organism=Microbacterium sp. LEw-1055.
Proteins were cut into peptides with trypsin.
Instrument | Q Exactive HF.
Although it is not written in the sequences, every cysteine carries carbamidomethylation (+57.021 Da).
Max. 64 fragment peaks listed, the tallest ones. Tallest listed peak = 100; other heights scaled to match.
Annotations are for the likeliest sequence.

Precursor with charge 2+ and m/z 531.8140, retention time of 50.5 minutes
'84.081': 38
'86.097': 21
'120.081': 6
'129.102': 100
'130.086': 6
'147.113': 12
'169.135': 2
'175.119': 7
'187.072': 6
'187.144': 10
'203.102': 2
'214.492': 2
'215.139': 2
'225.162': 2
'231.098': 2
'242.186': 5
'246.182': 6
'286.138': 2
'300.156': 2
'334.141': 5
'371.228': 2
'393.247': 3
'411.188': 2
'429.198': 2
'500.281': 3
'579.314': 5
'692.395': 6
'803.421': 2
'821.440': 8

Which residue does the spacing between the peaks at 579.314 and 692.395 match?
Spacing 113.081 -> leucine or isoleucine (L/I), residue mass 113.084.

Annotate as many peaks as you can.
147.113 y(1) +K, 246.182 y(2) +V, 393.247 y(3) +F, 579.314 y(5) +GE, 692.395 y(6) +L, 821.440 y(7) +E, 242.186 b(2) +LK, 371.228 b(3) +E, 129.102 y(1)-H2O, 130.086 y(1)-NH3, 803.421 y(7)-H2O, 225.162 b(2)-NH3, 300.156 ELG internal, 334.141 GEF internal, 429.198 ELGE internal, 84.081 Imm-K-NH3, 86.097 Imm-L/I, 120.081 Imm-F

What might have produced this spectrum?
LKELGEFVK
Estimated confidence: very strong, 99%

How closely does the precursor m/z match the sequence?
We calculate m/z 531.8133, so the error is +1.3 ppm.

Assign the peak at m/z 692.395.
Peak m/z 692.395 -> y(6): the last 6 residues (LGEFVK), charge 1+.

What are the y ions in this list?
y1, y2, y3, y5, y6 and y7.

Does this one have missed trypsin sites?
1, after K2.